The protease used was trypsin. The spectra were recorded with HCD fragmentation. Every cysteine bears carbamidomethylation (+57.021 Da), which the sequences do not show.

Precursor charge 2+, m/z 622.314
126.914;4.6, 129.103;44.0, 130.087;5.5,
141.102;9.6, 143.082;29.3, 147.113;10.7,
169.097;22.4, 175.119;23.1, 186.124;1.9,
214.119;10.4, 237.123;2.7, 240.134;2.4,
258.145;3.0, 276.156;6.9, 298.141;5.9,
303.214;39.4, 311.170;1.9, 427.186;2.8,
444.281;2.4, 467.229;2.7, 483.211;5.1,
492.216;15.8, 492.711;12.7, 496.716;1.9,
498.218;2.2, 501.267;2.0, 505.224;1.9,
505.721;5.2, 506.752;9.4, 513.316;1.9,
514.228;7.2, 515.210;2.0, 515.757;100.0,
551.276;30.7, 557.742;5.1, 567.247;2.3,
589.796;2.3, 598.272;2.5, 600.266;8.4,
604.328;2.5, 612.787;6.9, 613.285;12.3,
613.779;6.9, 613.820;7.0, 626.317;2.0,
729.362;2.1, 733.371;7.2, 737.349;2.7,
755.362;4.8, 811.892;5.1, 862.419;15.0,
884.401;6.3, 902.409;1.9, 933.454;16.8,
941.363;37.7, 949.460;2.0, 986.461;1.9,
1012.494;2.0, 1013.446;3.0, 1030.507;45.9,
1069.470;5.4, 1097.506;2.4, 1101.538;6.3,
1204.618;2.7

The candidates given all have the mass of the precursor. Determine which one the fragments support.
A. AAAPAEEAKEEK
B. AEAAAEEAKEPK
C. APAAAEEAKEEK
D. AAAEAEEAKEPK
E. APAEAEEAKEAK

Candidate A. Compare the matched b and y ions: 15 for A, 2 for B, 11 for C, 8 for D and 4 for E.

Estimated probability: 99%
Identified fragments:
515.757	y9 2+
1030.507	y9
129.103	y1-H2O
551.276	y10 2+
143.082	b2
169.097	internal AP
933.454	y8
862.419	y7
147.113	y1
214.119	b3
141.102	internal AP-CO
506.752	y9-H2O 2+
733.371	y6
276.156	y2
1101.538	y10
298.141	internal PAE
130.087	y1-NH3
258.145	y2-H2O
427.186	internal PAEE
467.229	y8 2+
604.328	y5
1097.506	b11
240.134	internal AAP
498.218	internal PAEEA
626.317	internal PAEEAK
1012.494	y9-H2O
186.124	a3
311.170	b4